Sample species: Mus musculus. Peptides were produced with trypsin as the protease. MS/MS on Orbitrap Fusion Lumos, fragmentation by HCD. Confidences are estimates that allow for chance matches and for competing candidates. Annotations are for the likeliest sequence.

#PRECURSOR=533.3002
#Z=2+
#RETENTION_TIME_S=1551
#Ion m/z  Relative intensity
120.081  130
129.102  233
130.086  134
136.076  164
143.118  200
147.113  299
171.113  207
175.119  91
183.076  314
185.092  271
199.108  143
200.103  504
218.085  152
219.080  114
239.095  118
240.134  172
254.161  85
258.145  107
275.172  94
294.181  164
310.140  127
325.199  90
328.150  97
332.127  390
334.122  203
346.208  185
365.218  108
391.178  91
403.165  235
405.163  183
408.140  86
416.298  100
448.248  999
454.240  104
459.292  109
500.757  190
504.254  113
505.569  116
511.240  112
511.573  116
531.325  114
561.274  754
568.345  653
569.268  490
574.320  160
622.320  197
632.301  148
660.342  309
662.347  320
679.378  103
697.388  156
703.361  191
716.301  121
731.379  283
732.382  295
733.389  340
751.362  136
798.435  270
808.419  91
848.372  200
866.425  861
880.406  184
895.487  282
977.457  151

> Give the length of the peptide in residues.
Length: 10 residues.

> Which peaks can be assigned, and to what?
y1-H2O at 129.10, y1-NH3 at 130.09, a2 at 143.12, y1 at 147.11, b2 at 171.11, y2-NH3 at 258.15, y2 at 275.17, internal PTE-H2O at 310.14, internal PTE at 328.15, y8++ at 448.25, y5 at 568.35, y6-H2O at 679.38, y6 at 697.39, y7 at 798.44, y8 at 895.49

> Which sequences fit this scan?
AVPTEPPVQK (prob. 99%)
Apparently also in the isolation window: RPAEDM(ox)EEEQAFK, 3+, precursor 532.57. Ions: b2 at 254.16, y2 at 294.18, b3 at 325.20, y3 at 365.22, b4 at 454.24, b5 at 569.27, y5 at 622.32, b6 at 716.30, y6 at 751.36, y7 at 880.41